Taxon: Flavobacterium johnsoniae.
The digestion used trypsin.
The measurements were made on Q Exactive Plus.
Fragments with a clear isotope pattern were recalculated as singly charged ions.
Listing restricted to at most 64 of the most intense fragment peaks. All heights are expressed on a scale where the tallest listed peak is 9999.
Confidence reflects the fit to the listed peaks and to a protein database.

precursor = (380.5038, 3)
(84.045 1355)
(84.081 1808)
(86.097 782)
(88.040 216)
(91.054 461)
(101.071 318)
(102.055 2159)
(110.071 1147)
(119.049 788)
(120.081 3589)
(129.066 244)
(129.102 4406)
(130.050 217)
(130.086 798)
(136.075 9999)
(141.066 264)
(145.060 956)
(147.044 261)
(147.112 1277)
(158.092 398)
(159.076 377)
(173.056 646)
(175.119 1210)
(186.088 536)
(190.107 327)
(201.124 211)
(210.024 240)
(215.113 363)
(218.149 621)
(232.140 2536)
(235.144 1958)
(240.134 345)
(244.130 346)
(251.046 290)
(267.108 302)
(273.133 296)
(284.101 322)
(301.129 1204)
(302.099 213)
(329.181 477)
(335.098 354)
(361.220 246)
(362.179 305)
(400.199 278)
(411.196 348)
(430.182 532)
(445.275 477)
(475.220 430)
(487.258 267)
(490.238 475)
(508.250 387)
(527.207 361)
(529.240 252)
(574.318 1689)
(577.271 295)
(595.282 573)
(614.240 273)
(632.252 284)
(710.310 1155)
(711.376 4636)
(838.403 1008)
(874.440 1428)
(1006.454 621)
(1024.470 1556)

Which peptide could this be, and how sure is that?
N[Deamidated]GEKDSEFGR [98%]

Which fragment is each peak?
mz,ion
84.045,Imm-E-H2O
84.081,Imm-K-NH3
88.040,a1
102.055,Imm-E
120.081,Imm-F
145.060,a2
158.092,y1-NH3
173.056,b2
175.119,y1
190.107,y3++
215.113,y2-NH3
232.140,y2
302.099,b3
362.179,y3-NH3
411.196,y7-NH3++
475.220,y8-H2O++
490.238,y4-H2O
508.250,y4
527.207,b5-H2O
577.271,y5-H2O
595.282,y5
614.240,b6-H2O
632.252,b6
710.310,y6
838.403,y7
1006.454,y9-H2O
1024.470,y9

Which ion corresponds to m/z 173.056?
m/z 173.056 = b2; the first 2 residues (NG), charge 1+.

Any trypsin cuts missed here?
Cleavage did not occur after K4; the total is 1.